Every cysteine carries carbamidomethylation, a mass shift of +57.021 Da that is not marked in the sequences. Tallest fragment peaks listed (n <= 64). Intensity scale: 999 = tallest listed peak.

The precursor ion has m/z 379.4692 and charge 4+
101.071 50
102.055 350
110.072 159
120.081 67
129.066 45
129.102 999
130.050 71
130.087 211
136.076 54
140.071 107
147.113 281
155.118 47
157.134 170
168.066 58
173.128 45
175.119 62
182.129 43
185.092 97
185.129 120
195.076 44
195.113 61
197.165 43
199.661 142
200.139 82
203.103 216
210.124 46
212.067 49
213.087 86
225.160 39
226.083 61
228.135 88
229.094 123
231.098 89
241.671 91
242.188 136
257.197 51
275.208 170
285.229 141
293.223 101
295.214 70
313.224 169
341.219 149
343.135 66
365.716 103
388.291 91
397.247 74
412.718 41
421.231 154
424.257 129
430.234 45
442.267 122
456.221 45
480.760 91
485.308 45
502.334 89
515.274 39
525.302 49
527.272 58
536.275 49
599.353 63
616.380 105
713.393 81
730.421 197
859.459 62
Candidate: LKALETENNNLKK (99%)
Chemical formula: C65H115N19O22; Precursor mass error: +0.8 ppm; Bonds covered: 10 of 12; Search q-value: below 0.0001; Protein: Translation elongation factor EF1B beta/delta subunit guanine nucleotide exchange domain-containing protein (DPMN_124029, A0A9D4GVE3); Residues: 86-98; Measured neutral mass: 1513.848 Da
Peak labels:
101.071 50 none
102.055 350 Imm-E
110.072 159 none
120.081 67 none
129.066 45 none
129.102 999 y1-H2O
130.050 71 none
130.087 211 y1-NH3
136.076 54 none
140.071 107 none
147.113 281 y1
155.118 47 none
157.134 170 none
168.066 58 none
173.128 45 none
175.119 62 none
182.129 43 none
185.092 97 none
185.129 120 none
195.076 44 none
195.113 61 none
197.165 43 none
199.661 142 none
200.139 82 none
203.103 216 none
210.124 46 none
212.067 49 none
213.087 86 none
225.160 39 b2-NH3
226.083 61 none
228.135 88 none
229.094 123 none
231.098 89 none
241.671 91 none
242.188 136 b2
257.197 51 y2-H2O
275.208 170 y2
285.229 141 a3
293.223 101 none
295.214 70 b3-H2O
313.224 169 b3
341.219 149 none
343.135 66 NNN internal
365.716 103 y6++
388.291 91 y3
397.247 74 none
412.718 41 none
421.231 154 y7-H2O++
424.257 129 none
430.234 45 y7++
442.267 122 KALE internal
456.221 45 NNNL internal
480.760 91 y8++
485.308 45 y4-NH3
502.334 89 y4
515.274 39 none
525.302 49 none
527.272 58 none
536.275 49 y9-H2O++
599.353 63 y5-NH3
616.380 105 y5
713.393 81 y6-NH3
730.421 197 y6
859.459 62 y7

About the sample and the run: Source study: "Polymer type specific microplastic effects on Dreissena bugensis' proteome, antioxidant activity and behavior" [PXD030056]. Species of origin: Dreissena rostriformis bugensis. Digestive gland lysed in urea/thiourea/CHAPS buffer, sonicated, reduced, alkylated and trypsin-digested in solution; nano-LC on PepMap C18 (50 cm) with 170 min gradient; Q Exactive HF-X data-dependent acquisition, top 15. Recorded for this sample: material: digestive gland. The digestion used trypsin. MS/MS acquired on Q Exactive HF-X.